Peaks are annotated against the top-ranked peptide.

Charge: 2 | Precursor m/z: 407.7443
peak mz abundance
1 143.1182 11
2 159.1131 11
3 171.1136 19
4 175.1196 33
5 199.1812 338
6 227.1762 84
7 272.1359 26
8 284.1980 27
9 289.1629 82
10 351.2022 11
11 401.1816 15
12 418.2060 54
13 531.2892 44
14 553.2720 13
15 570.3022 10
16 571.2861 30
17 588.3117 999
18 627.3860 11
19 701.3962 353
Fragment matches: 175.1196 = y1+ +R; 289.1629 = y2+ +N; 418.2060 = y3+ +E; 531.2892 = y4+ +L; 588.3117 = y5+ +G; 701.3962 = y6+ +L; 351.2022 = y6++; 227.1762 = b2+ +IL; 284.1980 = b3+ +G; 272.1359 = y2-NH3+; 401.1816 = y3-NH3+; 570.3022 = y5-H2O+; 571.2861 = y5-NH3+; 199.1812 = a2+; 143.1182 = internal LG-CO; 171.1136 = internal LG
Leading candidate: ILGLENR, probability 0.99
Mods: none
Calculated mass: 813.4709 Da
Backbone bonds with an ion: 6 of 6
Precursor neutral mass: 813.474 Da

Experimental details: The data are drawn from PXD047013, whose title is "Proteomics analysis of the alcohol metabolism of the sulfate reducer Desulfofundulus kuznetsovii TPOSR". Sample species: Desulfofundulus sp. TPOSR. Experimental condition: strain: TPOSR (DSM 110707); genome: GCF_011393055.1; material: cells; treatment: lactate (20 mM) as electron donor; time: mid-exponential phase. Proteins were proteolysed with trypsin. Fragmentation by HCD; spectra measured on Orbitrap Exploris 480.